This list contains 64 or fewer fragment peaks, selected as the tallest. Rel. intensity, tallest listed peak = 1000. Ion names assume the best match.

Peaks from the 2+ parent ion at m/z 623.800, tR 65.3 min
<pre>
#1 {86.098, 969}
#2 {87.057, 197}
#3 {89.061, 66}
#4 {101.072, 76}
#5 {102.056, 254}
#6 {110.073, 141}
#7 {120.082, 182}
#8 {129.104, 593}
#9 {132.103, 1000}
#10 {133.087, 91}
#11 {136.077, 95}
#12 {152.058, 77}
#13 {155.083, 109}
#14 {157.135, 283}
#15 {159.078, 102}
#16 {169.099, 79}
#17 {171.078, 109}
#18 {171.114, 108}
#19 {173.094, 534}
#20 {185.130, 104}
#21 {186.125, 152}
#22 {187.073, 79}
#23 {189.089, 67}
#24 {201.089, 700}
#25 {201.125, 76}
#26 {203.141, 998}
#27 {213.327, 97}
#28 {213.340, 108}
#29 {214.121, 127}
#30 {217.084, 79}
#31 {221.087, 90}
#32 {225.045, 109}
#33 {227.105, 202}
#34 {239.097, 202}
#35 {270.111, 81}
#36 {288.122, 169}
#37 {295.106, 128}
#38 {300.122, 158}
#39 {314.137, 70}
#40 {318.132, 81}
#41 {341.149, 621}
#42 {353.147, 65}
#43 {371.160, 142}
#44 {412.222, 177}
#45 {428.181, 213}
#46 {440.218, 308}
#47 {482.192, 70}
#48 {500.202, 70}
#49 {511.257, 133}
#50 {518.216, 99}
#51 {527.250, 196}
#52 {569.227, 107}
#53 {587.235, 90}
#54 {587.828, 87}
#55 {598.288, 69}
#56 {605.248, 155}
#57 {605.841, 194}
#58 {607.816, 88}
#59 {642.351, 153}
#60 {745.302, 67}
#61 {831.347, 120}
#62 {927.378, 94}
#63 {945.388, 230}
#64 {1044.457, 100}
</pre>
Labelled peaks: 132.103 (y1 +L); 203.141 (y2 +A); 642.351 (y6); 201.089 (b2 +AE); 288.122 (b3 +S); 518.216 (b5 +TE); 605.248 (b6 +S); 831.347 (b8 +PE); 945.388 (b9 +N); 1044.457 (b10 +V); 185.130 (y2-H2O); 270.111 (b3-H2O); 371.160 (b4-H2O); 500.202 (b5-H2O); 587.235 (b6-H2O); 927.378 (b9-H2O); 173.094 (a2); 171.078 (int ST-H2O); 171.114 (int VA); 186.125 (int NV-CO); 189.089 (int ST); 214.121 (int NV); 217.084 (int ES); 227.105 (int PE); 300.122 (int EST-H2O); 314.137 (int ESP); 318.132 (int EST); 341.149 (int PEN); 428.181 (int SPEN); 440.218 (int PENV); 511.257 (int PENVA); 86.098 (imm(L/I)); 87.057 (imm(N)); 102.056 (imm(E))
Candidate: AESTESPENVAL, high
Formula: C51H83N13O23
Monoisotopic mass: 1245.5725 Da
Explained intensity: 69%
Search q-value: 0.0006
Organism: Homo sapiens
Precursor neutral mass: 1245.585 Da

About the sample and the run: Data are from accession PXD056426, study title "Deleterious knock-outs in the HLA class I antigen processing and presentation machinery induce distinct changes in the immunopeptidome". Organism(s): Homo sapiens. Experimental condition: strain: HAP1; material: cultured cells; extract: HLA class I immunopeptides (W6/32 immunoprecipitation). Digestion protocol: none (no protease). MS instrument: Q Exactive HF | fragmentation: HCD.